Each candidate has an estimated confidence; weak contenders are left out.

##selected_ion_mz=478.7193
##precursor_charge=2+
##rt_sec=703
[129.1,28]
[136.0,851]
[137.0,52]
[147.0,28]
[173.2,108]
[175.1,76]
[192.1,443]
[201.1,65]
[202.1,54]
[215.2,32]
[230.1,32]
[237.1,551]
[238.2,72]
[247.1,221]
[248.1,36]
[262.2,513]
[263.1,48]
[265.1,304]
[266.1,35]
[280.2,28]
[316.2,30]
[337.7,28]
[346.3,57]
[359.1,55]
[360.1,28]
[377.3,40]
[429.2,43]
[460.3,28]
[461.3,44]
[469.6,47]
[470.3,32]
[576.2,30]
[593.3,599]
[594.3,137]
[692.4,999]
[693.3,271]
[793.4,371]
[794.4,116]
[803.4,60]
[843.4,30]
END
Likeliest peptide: YTVDTDSR [secure, 99%]
PTMs: none
Calculated monoisotopic mass: 955.4247 Da
Precursor error: -0.7 ppm
Share of listed intensity explained: 66%
Bonds covered: 6 of 7
Protein: DUF4179 domain-containing protein (Ccel_2174, B8I483)
Position in protein: 226-233
Taxon: Ruminiclostridium cellulolyticum
Order not shown by the fragments: D4-T5
Fragment matches:
175.1: y1
262.2: y2
377.3: y3
593.3: y5
692.4: y6
793.4: y7
265.1: b2
359.1: y3-H2O
460.3: y4-H2O
576.2: y5-NH3
247.1: b2-H2O
346.3: b3-H2O
237.1: a2
594.3: y5 iso1
693.3: y6 iso1
794.4: y7 iso1

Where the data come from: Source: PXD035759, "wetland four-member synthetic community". Experimental condition: organism: Ruminiclostridium cellulolyticum + Desulfovibrio vulgaris + Methanospirillum hungatei + Methanosaeta concilii; strain: H10 + Hildenborough + JF-1 + GP6; material: cells (quad-culture cell pellet); medium: modified VM medium with 10 g/L cellulose. Proteolysis: trypsin. Recorded with HCD fragmentation (instrument: LTQ Orbitrap Elite). Fragment tolerance: 0.5 m/z.